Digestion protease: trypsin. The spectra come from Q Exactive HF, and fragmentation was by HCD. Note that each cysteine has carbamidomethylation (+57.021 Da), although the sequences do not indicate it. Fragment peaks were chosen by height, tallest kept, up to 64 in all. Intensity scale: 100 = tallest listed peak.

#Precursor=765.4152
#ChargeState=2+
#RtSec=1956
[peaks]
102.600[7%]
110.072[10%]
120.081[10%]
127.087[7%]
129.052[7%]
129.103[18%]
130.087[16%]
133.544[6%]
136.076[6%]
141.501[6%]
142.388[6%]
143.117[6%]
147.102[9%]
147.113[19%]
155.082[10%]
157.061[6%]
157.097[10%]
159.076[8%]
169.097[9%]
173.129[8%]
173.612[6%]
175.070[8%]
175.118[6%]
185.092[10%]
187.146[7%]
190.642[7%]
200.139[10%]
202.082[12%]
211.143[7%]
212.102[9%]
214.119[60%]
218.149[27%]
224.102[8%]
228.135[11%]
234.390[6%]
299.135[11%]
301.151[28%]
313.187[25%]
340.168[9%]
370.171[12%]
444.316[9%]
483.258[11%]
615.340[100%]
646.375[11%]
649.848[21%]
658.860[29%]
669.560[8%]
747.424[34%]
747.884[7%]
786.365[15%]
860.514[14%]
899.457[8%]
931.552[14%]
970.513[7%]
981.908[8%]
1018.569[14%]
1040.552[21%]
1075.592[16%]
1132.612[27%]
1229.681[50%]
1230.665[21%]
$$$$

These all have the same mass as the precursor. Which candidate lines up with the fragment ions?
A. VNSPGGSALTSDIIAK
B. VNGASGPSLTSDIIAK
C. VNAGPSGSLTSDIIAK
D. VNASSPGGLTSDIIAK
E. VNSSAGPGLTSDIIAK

VNSPGGSALTSDIIAK, choice A.

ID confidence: almost certain, 99%
Labelled peaks: 127.087 [PG-CO internal]; 129.103 [y1-H2O]; 130.087 [y1-NH3]; 147.113 [y1]; 155.082 [PG internal]; 157.097 [SP-CO internal]; 159.076 [SA internal]; 185.092 [SP internal]; 200.139 [y2-H2O]; 202.082 [NS internal]; 212.102 [PGG internal]; 214.119 [b2]; 218.149 [y2]; 299.135 [NSP internal]; 301.151 [b3]; 370.171 [PGGSA internal]; 444.316 [y4]; 483.258 [PGGSAL internal]; 615.340 [y13^2+]; 646.375 [y6]; 649.848 [y14-H2O^2+]; 658.860 [y14^2+]; 747.424 [y7]; 860.514 [y8]; 931.552 [y9]; 1018.569 [y10]; 1075.592 [y11]; 1132.612 [y12]; 1229.681 [y13]